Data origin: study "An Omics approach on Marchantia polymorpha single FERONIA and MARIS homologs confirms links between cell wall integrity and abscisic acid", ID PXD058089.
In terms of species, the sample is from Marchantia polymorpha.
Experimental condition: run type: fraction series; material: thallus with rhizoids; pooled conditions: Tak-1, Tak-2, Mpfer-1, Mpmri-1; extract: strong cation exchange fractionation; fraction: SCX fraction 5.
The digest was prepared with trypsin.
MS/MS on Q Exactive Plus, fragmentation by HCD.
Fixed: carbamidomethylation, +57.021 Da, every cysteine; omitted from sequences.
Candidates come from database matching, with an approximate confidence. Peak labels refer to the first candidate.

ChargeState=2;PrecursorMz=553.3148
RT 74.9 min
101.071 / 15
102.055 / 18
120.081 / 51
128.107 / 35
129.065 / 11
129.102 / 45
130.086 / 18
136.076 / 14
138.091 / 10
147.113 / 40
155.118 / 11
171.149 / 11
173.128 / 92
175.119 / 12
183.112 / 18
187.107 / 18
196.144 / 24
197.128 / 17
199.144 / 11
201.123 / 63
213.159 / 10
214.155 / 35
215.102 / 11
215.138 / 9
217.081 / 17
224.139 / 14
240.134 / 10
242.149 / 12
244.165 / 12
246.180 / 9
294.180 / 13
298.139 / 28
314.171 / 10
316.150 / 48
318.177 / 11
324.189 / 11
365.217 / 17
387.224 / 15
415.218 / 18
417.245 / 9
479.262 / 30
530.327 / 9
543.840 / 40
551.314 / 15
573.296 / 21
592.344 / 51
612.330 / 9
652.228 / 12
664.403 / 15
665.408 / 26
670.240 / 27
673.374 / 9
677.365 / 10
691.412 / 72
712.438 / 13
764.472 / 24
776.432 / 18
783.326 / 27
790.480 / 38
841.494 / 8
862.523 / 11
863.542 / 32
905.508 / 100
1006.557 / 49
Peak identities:
immonium F 120.081
y(1)-H2O 129.102
y(1)-NH3 130.086
y(1) 147.113
int(VV-CO) 171.149
a(2) 173.128
b(2)-H2O 183.112
int(DV-CO) 187.107
int(VV) 199.144
b(2) 201.123
int(VL) 213.159
int(DV) 215.102
int(TD) 217.081
y(2) 294.180
b(3)-H2O 298.139
int(DVV) 314.171
b(3) 316.150
y(3) 365.217
a(4) 387.224
b(4) 415.218
y(4) 479.262
y(5) 592.344
y(6) 691.412
y(7) 790.480
y(8) 905.508
y(9) 1006.557
Peptide candidates: {"VTDVVLNAFK": "99%"}
Modifications: none; Share of listed intensity explained: 59%; Backbone bonds with an ion: 9 of 9; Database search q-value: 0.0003; Protein: 5-oxoprolinase (AXG93_4666s1210, A0A176W262); Protein positions: 1105-1114; Organism: Marchantia polymorpha; Observed mass: 1104.615 Da; Order not shown by the fragments: none
Probably co-isolated: DHTDSNIVVM(ox)LVGNK (3+), giving y(3) 318.177, y(4) 417.245, y(5) 530.327, b(6) 670.240, y(6) 677.365, y(7) 776.432, b(7) 783.326